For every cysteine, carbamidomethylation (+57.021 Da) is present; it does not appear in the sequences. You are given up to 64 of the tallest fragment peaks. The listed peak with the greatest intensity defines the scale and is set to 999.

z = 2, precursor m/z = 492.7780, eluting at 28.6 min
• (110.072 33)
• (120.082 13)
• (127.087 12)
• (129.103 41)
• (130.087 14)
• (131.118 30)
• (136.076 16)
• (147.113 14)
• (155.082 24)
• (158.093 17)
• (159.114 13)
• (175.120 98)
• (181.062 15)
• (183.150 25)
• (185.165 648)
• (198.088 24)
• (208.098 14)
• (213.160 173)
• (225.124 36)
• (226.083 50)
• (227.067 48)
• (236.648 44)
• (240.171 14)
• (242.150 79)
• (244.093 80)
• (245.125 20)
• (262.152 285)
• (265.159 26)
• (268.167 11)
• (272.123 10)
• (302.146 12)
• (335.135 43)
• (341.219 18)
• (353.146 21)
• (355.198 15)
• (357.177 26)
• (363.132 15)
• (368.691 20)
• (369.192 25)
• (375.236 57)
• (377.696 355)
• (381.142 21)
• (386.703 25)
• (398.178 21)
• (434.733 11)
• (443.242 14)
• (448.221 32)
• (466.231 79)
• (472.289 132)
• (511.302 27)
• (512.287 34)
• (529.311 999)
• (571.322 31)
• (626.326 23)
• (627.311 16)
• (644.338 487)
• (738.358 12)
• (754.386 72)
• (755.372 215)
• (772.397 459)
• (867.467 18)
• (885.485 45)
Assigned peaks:
- y1+ +R, 175.120
- y2+ +S, 262.152
- y3+ +I, 375.236
- y4+ +P, 472.289
- y4++, 236.648
- y5+ +G, 529.311
- y5++, 265.159
- y6+ +D, 644.338
- y7+ +Q, 772.397
- y7++, 386.703
- y8+ +L, 885.485
- y8++, 443.242
- b2+ +VL, 213.160
- b3+ +Q, 341.219
- y1-NH3+, 158.093
- y2-NH3+, 245.125
- y5-H2O+, 511.302
- y5-NH3+, 512.287
- y6-H2O+, 626.326
- y6-NH3+, 627.311
- y7-H2O+, 754.386
- y7-NH3+, 755.372
- y7-H2O++, 377.696
- y8-H2O+, 867.467
- y8-NH3++, 434.733
- a2+, 185.165
- internal GP-CO, 127.087
- internal GP, 155.082
- internal LQ, 242.150
- internal QD, 244.093
- internal GPI, 268.167
- internal GPIS, 355.198
- internal LQD, 357.177
Leading candidate: VLQDGPISR
Confidence: near certain
Close rivals: none close
PTMs: none; Chemical formula: C42H73N13O14; Calculated mass: 983.5400 Da; Matched intensity: 86%; Backbone bonds with an ion: 8 of 8; Source protein: KICSTOR complex protein kaptin (KPTN, Q9Y664); Residues: 244-252; Taxon: Homo sapiens; Observed mass: 983.541 Da

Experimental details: Organism of origin: Homo sapiens. Fragmentation used: HCD.